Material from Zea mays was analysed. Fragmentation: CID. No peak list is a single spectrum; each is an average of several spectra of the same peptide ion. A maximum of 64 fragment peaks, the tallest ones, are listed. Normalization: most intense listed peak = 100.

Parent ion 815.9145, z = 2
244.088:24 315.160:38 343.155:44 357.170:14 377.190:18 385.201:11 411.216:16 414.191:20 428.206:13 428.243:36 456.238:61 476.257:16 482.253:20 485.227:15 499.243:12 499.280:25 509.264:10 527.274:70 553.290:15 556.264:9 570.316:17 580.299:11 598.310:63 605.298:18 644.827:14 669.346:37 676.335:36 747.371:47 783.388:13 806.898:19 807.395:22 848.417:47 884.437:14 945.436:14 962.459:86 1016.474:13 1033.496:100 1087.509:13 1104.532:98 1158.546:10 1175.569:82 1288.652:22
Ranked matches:
1. AGDVLAAANTAAEVAMR, 99%
Peak labels: 244.09 b3+, 315.16 a4+, 343.16 b4+, 377.19 y3+, 385.20 internal GDVL, 428.24 a5+, 456.24 b5+, 476.26 y4+, 499.28 a6+, 509.26 b6-H2O+, 527.27 b6+, 570.32 a7+, 580.30 b7-H2O+, 598.31 b7+, 605.30 y5+, 644.83 y13++, 669.35 b8+, 676.34 y6+, 747.37 y7+, 783.39 b9+, 806.90 p-H2O++, 807.40 p-NH3++, 848.42 y8+, 884.44 b10+, 945.44 y9-NH3+, 962.46 y9+, 1016.47 y10-NH3+, 1033.50 y10+, 1087.51 y11-NH3+, 1104.53 y11+, 1158.55 y12-NH3+, 1175.57 y12+, 1288.65 y13+